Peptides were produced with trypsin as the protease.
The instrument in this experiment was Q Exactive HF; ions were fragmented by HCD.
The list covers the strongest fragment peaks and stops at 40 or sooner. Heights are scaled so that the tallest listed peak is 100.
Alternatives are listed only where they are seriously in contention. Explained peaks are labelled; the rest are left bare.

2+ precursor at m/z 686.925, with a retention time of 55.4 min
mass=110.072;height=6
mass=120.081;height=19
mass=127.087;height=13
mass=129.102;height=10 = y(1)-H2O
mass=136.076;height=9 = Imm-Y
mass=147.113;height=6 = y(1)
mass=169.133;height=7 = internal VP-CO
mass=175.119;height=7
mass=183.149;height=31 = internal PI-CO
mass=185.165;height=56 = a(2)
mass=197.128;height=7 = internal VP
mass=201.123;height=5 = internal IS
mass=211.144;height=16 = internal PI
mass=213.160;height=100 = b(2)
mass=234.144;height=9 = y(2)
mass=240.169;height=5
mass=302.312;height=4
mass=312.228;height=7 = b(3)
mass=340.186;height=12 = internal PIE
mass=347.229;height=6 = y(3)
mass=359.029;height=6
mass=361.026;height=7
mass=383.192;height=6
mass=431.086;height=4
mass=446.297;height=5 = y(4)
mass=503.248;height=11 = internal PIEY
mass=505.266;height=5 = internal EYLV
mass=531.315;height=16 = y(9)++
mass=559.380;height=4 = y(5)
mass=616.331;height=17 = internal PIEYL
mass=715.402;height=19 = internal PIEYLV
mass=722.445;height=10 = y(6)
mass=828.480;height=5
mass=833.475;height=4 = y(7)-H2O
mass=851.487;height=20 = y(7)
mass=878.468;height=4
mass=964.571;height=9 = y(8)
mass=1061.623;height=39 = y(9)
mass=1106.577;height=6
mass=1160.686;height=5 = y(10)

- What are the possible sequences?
  #1 LVVPIEYLVISK (very high, 99%)

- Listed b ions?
  b2 and b3.

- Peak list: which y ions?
  y1, y2, y3, y4, y5, y6, y7, y8, y9 and y10.